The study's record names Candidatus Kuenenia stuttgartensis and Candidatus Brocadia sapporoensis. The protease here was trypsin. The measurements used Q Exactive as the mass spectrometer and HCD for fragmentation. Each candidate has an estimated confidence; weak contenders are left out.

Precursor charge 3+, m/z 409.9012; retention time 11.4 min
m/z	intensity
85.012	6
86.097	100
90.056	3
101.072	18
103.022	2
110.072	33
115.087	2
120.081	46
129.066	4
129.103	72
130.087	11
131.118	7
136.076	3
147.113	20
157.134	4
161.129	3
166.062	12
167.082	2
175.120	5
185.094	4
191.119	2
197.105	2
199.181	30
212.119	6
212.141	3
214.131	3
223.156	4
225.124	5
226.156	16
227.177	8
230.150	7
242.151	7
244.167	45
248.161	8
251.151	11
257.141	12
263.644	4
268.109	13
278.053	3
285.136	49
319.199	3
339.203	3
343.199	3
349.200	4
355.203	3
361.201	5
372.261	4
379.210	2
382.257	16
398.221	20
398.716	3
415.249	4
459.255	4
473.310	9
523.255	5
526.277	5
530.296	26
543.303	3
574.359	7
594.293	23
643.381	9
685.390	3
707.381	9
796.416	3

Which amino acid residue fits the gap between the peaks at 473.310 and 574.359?
Taking the difference yields 101.049, in agreement with threonine (T), residue mass 101.048.

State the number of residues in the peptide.
10 amino acid residues.

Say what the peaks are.
147.113 → y1
244.167 → y2
372.261 → y3
473.310 → y4
574.359 → y5
285.136 → b2
398.221 → b3
526.277 → b4
263.644 → b4^2+
129.103 → y1-H2O
130.087 → y1-NH3
226.156 → y2-H2O
685.390 → y6-NH3
343.199 → y6-NH3^2+
257.141 → a2
212.141 → internal-TK-H2O
223.156 → internal-HL-CO
230.150 → internal-TK
242.151 → internal-LQ
251.151 → internal-HL
379.210 → internal-HLQ
459.255 → internal-QTTK
86.097 → imm L/I
101.072 → imm Q
110.072 → imm H
120.081 → imm F

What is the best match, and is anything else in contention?
FHLQQTTKPK
Posterior probability: 99%